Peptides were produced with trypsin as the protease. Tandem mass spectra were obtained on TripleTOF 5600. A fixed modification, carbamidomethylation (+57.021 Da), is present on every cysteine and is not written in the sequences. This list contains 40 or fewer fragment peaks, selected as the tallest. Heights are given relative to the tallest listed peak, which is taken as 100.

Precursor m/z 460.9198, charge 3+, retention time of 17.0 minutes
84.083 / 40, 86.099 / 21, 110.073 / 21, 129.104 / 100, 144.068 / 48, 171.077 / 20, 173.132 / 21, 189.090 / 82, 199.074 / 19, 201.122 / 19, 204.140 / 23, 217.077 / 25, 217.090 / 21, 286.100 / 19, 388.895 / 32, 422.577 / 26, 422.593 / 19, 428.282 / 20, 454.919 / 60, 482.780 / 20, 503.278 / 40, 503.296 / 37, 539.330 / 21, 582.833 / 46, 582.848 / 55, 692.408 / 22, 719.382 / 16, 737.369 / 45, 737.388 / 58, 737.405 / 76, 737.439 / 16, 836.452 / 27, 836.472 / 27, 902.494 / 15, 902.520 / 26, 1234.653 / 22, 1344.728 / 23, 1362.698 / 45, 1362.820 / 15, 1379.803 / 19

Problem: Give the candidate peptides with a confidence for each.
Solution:
1. DTSLKVPHGEIGK (prob. 99%)

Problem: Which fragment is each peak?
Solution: 503.278 y5, 737.388 y7, 836.472 y8, 482.780 y9++, 539.330 y10++, 582.833 y11++, 388.895 y11+++, 422.577 y12+++, 1234.653 b12, 719.382 y7-H2O, 199.074 b2-H2O, 286.100 b3-H2O, 189.090 a2, 454.919 prec-H2O+++, 428.282 int SLKV, 86.099 Imm-L/I, 110.073 Imm-H